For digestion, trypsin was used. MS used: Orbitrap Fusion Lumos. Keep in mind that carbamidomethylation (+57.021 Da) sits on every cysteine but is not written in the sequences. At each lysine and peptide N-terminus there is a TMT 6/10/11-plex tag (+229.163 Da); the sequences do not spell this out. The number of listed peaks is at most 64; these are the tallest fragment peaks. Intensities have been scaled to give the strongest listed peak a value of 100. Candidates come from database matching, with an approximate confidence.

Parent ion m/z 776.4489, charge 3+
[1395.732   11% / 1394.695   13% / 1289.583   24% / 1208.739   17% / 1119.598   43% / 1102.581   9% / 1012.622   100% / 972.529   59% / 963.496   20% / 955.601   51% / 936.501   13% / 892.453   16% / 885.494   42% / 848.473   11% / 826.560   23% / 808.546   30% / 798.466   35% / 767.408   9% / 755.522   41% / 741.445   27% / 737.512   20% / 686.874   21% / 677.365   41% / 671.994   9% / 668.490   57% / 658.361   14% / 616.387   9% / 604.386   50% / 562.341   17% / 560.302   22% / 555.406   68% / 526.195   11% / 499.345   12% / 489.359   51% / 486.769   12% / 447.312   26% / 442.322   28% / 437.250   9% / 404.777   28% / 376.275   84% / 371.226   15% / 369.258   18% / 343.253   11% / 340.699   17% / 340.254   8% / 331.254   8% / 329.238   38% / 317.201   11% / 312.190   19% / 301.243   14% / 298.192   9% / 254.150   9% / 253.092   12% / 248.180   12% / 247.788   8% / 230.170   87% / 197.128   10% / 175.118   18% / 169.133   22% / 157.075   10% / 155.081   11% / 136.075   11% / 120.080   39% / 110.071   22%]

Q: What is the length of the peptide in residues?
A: 18 residues long.

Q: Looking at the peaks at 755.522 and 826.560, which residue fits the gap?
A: Observed 71.038, residue mass 71.037, matched to alanine (A).

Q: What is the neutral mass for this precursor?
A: The neutral mass is 2326.325 Da, from (m/z − 1.00728) × 3.

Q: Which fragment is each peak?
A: [(376.275, "y1 +K"), (489.359, "y2 +L"), (604.386, "y3 +D"), (741.445, "y4 +H"), (371.226, "y4^2+"), (798.466, "y5 +G"), (885.494, "y6 +S"), (972.529, "y7 +S"), (486.769, "y7^2+"), (1119.598, "y8 +F"), (560.302, "y8^2+"), (658.361, "y10^2+ +PV"), (686.874, "y11^2+ +G"), (329.238, "b1 +V"), (442.322, "b2 +I"), (555.406, "b3 +I"), (668.490, "b4 +I"), (755.522, "b5 +S"), (826.560, "b6 +A"), (955.601, "b7 +E"), (1012.622, "b8 +G"), (1208.739, "b10 +PV"), (1102.581, "y8-17"), (737.512, "b5-18"), (808.546, "b6-18"), (301.243, "a1"), (155.081, "internal GP"), (169.133, "internal PV-28"), (197.128, "internal PV"), (253.092, "internal HD"), (254.150, "internal GPV"), (110.071, "immonium H"), (120.080, "immonium F"), (230.170, "whole tag")]

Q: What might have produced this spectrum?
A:
1. VIIISAEGPVFSSGHDLK - almost certain

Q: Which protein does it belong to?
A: Enoyl-CoA hydratase domain-containing protein 3, mitochondrial (ECHDC3, A0ABI7XWY7), residues 84 to 101.

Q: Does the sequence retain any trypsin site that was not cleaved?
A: It has none.